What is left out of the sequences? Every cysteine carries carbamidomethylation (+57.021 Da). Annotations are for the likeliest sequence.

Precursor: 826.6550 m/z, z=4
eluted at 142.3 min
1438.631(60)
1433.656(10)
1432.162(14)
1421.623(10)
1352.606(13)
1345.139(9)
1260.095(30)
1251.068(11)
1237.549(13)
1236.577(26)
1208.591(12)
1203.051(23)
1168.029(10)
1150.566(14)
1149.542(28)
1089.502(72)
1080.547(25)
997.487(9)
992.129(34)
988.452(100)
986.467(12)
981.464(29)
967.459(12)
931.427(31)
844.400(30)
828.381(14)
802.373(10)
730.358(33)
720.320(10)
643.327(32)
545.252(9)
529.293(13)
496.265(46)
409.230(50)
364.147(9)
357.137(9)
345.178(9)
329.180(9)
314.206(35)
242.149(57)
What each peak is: 409.23 -> y3 +PHR; 496.27 -> y4 +S; 643.33 -> y5 +F; 730.36 -> y6 +S; 844.40 -> y7 +N; 931.43 -> y8 +S; 988.45 -> y9 +G; 1089.50 -> y10 +T; 545.25 -> y10^2; 1236.58 -> y11 +F; 1438.63 -> y13 +SD; 1203.05 -> y22^2; 802.37 -> y22^3; 997.49 -> y28^3; 314.21 -> b3 +SLL; 529.29 -> b5 +QS; 1421.62 -> y13-NH3; 1251.07 -> y23-NH3^2; 242.15 -> LQ internal; 329.18 -> LQS internal; 364.15 -> DFT internal
Shortlist:
1. SLLQSSAVLASNHTNQTLSDFTGSNSFSPHR - 0.90
Modified residues: none
Intensity explained: 69%
Protein's organism: Homo sapiens
Measured neutral mass: 3302.591 Da

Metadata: Taxon: Homo sapiens. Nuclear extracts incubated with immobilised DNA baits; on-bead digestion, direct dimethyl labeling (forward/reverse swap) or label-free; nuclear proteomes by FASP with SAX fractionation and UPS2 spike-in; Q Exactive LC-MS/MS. Conditions of this sample: strain: K562; treatment: none (nuclear proteome); extract: nuclear extract, FASP digest; method: label-free, SAX fractionation; fraction: SAX pH 5. Spectra were acquired by HCD fragmentation.